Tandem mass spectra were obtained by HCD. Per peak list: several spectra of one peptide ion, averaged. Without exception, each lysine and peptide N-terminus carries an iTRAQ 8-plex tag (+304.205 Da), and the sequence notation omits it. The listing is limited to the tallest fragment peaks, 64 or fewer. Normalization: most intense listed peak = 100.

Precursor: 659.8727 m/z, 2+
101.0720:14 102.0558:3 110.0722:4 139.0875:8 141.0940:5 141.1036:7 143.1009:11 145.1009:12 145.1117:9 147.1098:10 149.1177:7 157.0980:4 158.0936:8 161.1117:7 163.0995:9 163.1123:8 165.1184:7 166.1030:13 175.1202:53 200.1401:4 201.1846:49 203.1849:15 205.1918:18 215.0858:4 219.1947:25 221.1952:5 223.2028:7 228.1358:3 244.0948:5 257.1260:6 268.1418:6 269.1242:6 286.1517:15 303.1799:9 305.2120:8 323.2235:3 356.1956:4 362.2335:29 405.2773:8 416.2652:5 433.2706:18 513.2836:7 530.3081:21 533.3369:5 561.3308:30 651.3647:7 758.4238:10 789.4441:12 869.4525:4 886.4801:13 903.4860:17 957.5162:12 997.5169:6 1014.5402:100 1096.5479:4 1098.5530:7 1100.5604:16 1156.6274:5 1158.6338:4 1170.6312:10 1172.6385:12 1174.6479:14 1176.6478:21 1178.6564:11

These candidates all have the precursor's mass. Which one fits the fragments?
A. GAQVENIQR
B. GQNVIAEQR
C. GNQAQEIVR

Candidate A, GAQVENIQR. b and y ions matched: 12 for A, 4 for B and 3 for C.

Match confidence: 99%
Identified fragments: {"imm. Q": 101.07, "imm. E": 102.06, "y1-NH3": 158.09, "y1": 175.12, "y2-NH3": 286.15, "y2": 303.18, "cleaved tag": 305.21, "int. NIQ": 356.20, "b1": 362.23, "a2": 405.28, "y3": 416.27, "b2": 433.27, "y4-NH3": 513.28, "y4": 530.31, "a3": 533.34, "b3": 561.33, "p-NH3^2+": 651.36, "y6": 758.42, "b5": 789.44, "y7-NH3": 869.45, "y7": 886.48, "b6": 903.49, "y8": 957.52}